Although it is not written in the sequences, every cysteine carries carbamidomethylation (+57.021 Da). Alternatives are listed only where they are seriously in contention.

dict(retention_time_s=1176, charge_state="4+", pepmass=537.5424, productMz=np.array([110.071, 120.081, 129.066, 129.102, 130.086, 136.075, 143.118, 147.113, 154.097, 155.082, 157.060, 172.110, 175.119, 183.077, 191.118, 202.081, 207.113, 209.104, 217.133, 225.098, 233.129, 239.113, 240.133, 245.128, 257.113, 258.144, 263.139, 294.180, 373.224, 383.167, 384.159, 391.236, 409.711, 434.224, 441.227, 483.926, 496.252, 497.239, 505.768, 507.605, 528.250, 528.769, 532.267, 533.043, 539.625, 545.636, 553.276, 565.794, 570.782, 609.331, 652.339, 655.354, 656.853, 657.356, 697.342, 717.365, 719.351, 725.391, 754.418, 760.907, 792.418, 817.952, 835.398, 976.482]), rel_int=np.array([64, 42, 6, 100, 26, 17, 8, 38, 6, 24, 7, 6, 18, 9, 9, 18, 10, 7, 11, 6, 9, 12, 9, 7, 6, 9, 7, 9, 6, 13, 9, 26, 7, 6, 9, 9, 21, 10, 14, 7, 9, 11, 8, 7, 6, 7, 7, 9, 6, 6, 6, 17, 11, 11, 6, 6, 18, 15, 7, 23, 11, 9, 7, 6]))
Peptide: QASNLLAHQRVHSGEKPFK
Chance of being right: 90%
Lower-ranked matches: -
Mods: none; Formula: C94H151N31O27; Monoisotopic mass: 2146.1396 Da; Order taken from the database: Q1-L6, Q9-H12, S13-K16
Fragment assignments:
mz,ion
110.071,H immonium
120.081,F immonium
129.102,y1-H2O
130.086,y1-NH3
147.113,y1
172.110,a2
183.077,b2-NH3
202.081,int SN
209.104,int AH
217.133,int PF-CO
225.098,int HS
240.133,int EK-H2O
245.128,int PF
258.144,int EK
294.180,y2
373.224,y3-H2O
383.167,b4-H2O
391.236,y3
409.711,b8-NH3 2+
483.926,y12 3+
496.252,b5-H2O
497.239,b5-NH3
505.768,y9-H2O 2+
507.605,y13 3+
533.043,precursor-H2O 4+
609.331,b6-H2O
656.853,y11 2+
657.356,y11 2+ isotope
725.391,y12 2+
760.907,y13 2+
792.418,y7

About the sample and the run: Sample details: run type: standard. Fragmentation | HCD. The sample consists of synthetic peptides.